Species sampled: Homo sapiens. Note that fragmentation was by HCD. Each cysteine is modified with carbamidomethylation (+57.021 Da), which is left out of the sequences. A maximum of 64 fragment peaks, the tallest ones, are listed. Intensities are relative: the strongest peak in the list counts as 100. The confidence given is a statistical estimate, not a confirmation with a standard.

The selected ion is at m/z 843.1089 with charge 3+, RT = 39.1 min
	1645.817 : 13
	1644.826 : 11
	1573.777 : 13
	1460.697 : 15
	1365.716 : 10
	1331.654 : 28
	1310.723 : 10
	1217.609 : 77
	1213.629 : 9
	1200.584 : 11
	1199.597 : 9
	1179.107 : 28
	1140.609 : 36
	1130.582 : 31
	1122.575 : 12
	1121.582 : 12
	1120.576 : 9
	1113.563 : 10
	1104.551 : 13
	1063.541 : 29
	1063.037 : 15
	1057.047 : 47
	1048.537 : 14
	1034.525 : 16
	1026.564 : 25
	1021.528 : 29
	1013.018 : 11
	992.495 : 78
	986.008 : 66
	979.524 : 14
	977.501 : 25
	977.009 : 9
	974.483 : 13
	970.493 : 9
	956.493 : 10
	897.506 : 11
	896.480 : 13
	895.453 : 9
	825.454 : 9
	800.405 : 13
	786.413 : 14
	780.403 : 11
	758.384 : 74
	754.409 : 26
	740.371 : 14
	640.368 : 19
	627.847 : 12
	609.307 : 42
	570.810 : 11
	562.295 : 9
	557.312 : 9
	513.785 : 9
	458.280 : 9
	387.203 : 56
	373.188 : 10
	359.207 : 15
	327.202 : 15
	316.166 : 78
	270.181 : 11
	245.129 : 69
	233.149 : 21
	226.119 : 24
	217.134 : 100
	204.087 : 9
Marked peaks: y2 +TL = 233.149; y7 = 758.384; y8 +H = 895.453; y9 +P = 992.495; y11 +PQ = 1217.609; y11++ = 609.307; y12 +N = 1331.654; y13 +E = 1460.697; y14 +L = 1573.777; y15 +A = 1644.826; y18++ +PTK = 986.008; y19++ +A = 1021.528; y20++ +A = 1057.047; y21++ +F = 1130.582; y22++ +P = 1179.107; y22+++ = 786.413; b6 = 557.312; b13 = 1310.723; y7-H2O = 740.371; y9-H2O = 974.483; y11-H2O = 1199.597; y11-NH3 = 1200.584; y18-H2O++ = 977.009; y18-NH3++ = 977.501; y19-NH3++ = 1013.018; y20-NH3++ = 1048.537; y21-H2O++ = 1121.582; int(PF-CO) = 217.134; int(PQ) = 226.119; int(PF) = 245.129; int(PFA) = 316.166; int(PTK) = 327.202; int(PFAA) = 387.203; int(PTKALE) = 640.368; y15 isotope = 1645.817
Proposed peptides:
  GIPFAAPTKALENPQPHPGWQGTL, 99%
Elemental formula: C117H175N31O32
Precursor mass error: +1.2 ppm
Bonds covered: 14 of 23
Protein: Bile salt-activated lipase (CEL, P19835)
Species: Homo sapiens
Neutral mass: 2526.305 Da